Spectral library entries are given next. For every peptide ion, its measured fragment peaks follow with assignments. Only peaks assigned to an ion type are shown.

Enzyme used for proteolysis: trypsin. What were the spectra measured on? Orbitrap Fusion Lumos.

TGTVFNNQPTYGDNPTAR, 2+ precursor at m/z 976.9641
159.0760 (6.9) (b2),
175.1190 (8.8) (y1),
242.1140 (10.4) (b3-H2O),
444.2593 (10.0) (y4),
558.3011 (27.6) (y5),
730.3427 (14.9) (y7),
893.4149 (12.4) (y8),
959.4545 (9.6) (b9),
1091.5118 (100.0) (y10),
1219.5605 (11.7) (y11),
1333.6312 (18.8) (y12),
1447.6577 (20.0) (y13),
1594.7167 (13.0) (y14)
Probability: 0.99

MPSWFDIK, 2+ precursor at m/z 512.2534
104.0528 (88.4) (imm(M)),
120.0807 (91.4) (imm(F)),
129.1023 (100.0) (y1-H2O),
130.0863 (34.3) (y1-NH3),
147.1129 (85.4) (y1),
159.0918 (53.7) (imm(W)),
201.1058 (11.5) (a2),
260.1974 (81.2) (y2),
446.7323 (25.5) (y7++),
449.1809 (11.0) (int(WFD)),
522.2924 (19.0) (y4),
536.2159 (12.3) (int(SWFD)),
633.2699 (56.2) (int(PSWFD)),
708.3724 (27.3) (y5),
795.4042 (80.9) (y6),
892.4579 (72.3) (y7)
Probability: 0.99

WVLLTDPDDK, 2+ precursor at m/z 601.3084
129.1023 (89.7) (y1-H2O),
130.0863 (25.2) (y1-NH3),
147.1130 (47.3) (y1),
159.0919 (33.9) (imm(W)),
258.1607 (84.0) (a2),
262.1408 (25.6) (y2),
286.1557 (36.0) (b2),
328.1151 (12.2) (int(DPD)),
399.2406 (13.8) (b3),
474.2204 (100.0) (y4),
690.2963 (26.7) (y6),
803.3817 (25.7) (y7),
916.4622 (76.3) (y8),
1015.5233 (13.8) (y9)
Probability: 0.99

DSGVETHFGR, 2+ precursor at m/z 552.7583
110.0712 (11.2) (imm(H)),
120.0807 (7.0) (imm(F)),
129.1022 (100.0) (int(GV-CO)),
129.1134 (7.3) (imm(R)),
157.0967 (4.3) (int(GV)),
175.0712 (13.2) (a2),
175.1196 (14.8) (y1),
185.0560 (14.2) (b2-H2O),
201.1227 (5.7) (int(VE-CO)),
203.0666 (9.4) (b2),
229.1201 (4.8) (int(VE)),
232.1415 (10.6) (y2),
242.0772 (38.1) (b3-H2O),
244.1320 (5.6) (int(SGV)),
260.0879 (23.8) (b3),
285.1355 (5.0) (int(HF)),
309.1640 (7.1) (y5++),
331.1629 (14.6) (a4),
359.1572 (7.1) (b4),
364.6783 (10.9) (y6-H2O++),
373.6804 (6.1) (y6++),
379.2106 (29.8) (y3),
423.2195 (5.3) (y7++),
451.7312 (21.1) (y8++),
495.2440 (14.5) (y9++),
516.2693 (23.9) (y4),
617.3167 (43.5) (y5),
728.3446 (13.9) (y6-H2O),
746.3589 (92.1) (y6),
845.4199 (11.3) (y7),
902.4492 (25.0) (y8)
Probability: 0.99

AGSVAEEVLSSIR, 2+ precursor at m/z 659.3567
175.1190 (61.2) (y1),
216.0984 (17.7) (b3),
462.2691 (15.6) (y4),
575.3492 (17.8) (y5),
674.4230 (24.3) (y6),
803.4629 (37.0) (y7),
932.5035 (61.2) (y8),
1003.5439 (100.0) (y9)
Probability: 0.99